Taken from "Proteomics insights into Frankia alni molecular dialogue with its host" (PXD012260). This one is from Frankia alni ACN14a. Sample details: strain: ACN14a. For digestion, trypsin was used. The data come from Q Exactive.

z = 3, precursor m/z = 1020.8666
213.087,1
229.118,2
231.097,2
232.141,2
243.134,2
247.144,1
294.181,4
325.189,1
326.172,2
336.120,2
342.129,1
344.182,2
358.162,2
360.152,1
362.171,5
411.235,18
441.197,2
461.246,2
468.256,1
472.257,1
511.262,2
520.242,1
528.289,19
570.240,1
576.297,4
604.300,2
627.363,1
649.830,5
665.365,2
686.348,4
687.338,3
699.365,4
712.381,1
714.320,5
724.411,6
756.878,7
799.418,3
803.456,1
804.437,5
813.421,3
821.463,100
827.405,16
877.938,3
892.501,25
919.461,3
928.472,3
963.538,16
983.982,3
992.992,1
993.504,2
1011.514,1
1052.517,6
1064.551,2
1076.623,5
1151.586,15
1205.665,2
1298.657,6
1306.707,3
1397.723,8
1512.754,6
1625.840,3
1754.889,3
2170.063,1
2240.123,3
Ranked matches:
#1 DGYLAGHIPGAVFVDLETELAAPPVPAQGR: 99%
Modifications: none; Intensity explained: 91%; Backbone bonds with an ion: 20 of 29; Protein: 3-mercaptopyruvate sulfurtransferase (sseA, Q0REW6); Position in protein: 37-66; Taxon: Frankia alni
Identified fragments:
213.087,1 internal ET-H2O
229.118,2 internal DL
231.097,2 internal ET
232.141,2 y2
243.134,2 internal LE
247.144,1 internal VF
294.181,4 internal PPV
325.189,1 internal PGAV
326.172,2 internal LET-H2O
336.120,2 b3
342.129,1 n/a
344.182,2 internal LET
358.162,2 internal DLE
360.152,1 n/a
362.171,5 internal FVD
411.235,18 y8(2+)
441.197,2 n/a
461.246,2 n/a
468.256,1 n/a
472.257,1 internal PGAVF
511.262,2 y5-NH3
520.242,1 b5
528.289,19 y5
570.240,1 n/a
576.297,4 b12(2+)
604.300,2 n/a
627.363,1 y6
649.830,5 b13(2+)
665.365,2 n/a
686.348,4 n/a
687.338,3 n/a
699.365,4 b14(2+)
712.381,1 n/a
714.320,5 b7
724.411,6 y7
756.878,7 b15(2+)
799.418,3 n/a
803.456,1 n/a
804.437,5 y8-NH3
813.421,3 b16(2+)
821.463,100 y8
827.405,16 b8
877.938,3 b17(2+)
892.501,25 y9
919.461,3 b18-H2O(2+)
928.472,3 b18(2+)
963.538,16 y10
983.982,3 b19-H2O(2+)
992.992,1 b19(2+)
993.504,2 n/a
1011.514,1 n/a
1052.517,6 b11
1064.551,2 n/a
1076.623,5 y11
1151.586,15 b12
1205.665,2 y12
1298.657,6 b13
1306.707,3 y13
1397.723,8 b14
1512.754,6 b15
1625.840,3 b16
1754.889,3 b17
2170.063,1 n/a
2240.123,3 b22